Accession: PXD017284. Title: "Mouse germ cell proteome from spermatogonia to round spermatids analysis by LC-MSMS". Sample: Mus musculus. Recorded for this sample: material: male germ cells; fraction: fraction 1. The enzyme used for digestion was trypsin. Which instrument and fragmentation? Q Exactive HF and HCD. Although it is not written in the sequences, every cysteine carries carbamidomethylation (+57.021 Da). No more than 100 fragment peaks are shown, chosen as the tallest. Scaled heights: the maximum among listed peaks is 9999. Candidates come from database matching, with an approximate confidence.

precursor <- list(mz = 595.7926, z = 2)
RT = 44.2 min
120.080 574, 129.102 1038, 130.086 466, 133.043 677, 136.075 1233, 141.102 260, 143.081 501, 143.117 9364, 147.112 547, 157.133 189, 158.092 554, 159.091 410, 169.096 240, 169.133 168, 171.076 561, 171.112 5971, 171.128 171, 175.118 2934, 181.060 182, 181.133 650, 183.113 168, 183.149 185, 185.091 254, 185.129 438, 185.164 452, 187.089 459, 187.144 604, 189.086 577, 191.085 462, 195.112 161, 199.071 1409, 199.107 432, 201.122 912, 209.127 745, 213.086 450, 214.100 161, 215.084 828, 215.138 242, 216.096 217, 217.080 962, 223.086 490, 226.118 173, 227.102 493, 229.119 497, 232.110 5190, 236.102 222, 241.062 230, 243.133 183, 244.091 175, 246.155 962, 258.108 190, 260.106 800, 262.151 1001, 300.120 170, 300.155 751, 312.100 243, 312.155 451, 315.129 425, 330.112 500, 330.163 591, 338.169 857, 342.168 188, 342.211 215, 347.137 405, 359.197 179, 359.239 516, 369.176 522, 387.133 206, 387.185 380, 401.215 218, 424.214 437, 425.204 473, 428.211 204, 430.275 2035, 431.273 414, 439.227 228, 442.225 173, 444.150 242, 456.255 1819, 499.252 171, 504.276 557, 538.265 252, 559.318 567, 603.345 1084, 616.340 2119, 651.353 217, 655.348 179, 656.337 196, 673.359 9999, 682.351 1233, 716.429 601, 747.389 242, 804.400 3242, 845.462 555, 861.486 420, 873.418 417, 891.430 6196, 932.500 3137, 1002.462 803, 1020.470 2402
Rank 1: GLESMGGEALAR
Est. probability: 0.99
Competing matches: none found
Mods: none
Formula: C48H83N15O18S
Theoretical neutral mass: 1189.5761 Da
Explained intensity: 59%
Stretches of unproven order: G1-L2
Fragment matches: 143.117 a2; 157.133 int(AL-CO); 158.092 y1-NH3; 171.112 b2; 175.118 y1; 185.129 int(AL); 189.086 int(ES-CO); 199.071 int(ES-H2O); 215.138 int(LE-CO); 217.080 int(ES); 243.133 int(LE); 244.091 int(GGE); 246.155 y2; 258.108 int(GEA); 300.155 b3; 312.155 int(LES-H2O); 315.129 int(GGEA); 330.163 int(LES); 342.211 y3-NH3; 359.239 y3; 369.176 b4-H2O; 387.185 b4; 430.275 y4; 559.318 y5; 616.340 y6; 655.348 y7-H2O; 656.337 y7-NH3; 673.359 y7; 804.400 y8; 873.418 y9-H2O; 891.430 y9; 1002.462 y10-H2O; 1020.470 y10